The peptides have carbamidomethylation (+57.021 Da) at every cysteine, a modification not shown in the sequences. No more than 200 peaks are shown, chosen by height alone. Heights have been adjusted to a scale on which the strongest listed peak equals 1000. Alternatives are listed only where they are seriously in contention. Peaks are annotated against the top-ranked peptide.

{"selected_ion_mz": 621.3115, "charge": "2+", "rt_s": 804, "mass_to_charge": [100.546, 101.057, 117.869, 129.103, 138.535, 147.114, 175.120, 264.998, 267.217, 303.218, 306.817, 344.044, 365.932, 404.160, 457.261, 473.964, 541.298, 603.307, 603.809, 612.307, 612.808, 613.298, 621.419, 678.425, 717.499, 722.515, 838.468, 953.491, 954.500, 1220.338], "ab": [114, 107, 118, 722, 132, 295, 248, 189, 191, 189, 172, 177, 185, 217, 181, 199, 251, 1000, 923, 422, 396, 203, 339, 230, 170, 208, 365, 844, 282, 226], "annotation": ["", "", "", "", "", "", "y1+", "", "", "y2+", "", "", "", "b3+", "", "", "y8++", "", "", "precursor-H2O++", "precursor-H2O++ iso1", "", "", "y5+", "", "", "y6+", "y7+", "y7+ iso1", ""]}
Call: CKDCYLVKR
Certainty: 0.99
PTMs: only the fixed ones; Molecular formula: C52H88N16O15S2; Theoretical neutral mass: 1240.6056 Da; Cleavages seen: 6 of 8; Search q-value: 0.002; Organism: Homo sapiens; Precursor neutral mass: 1240.608 Da

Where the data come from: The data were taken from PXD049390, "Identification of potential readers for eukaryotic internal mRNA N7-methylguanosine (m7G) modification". The sample was taken from Homo sapiens. The sample: strain: HepG2; material: cell lysate; extract: biotinylated RNA probe streptavidin pull-down; fraction: gel band 08. The proteins had been digested by trypsin. The instrument was Orbitrap Fusion Lumos.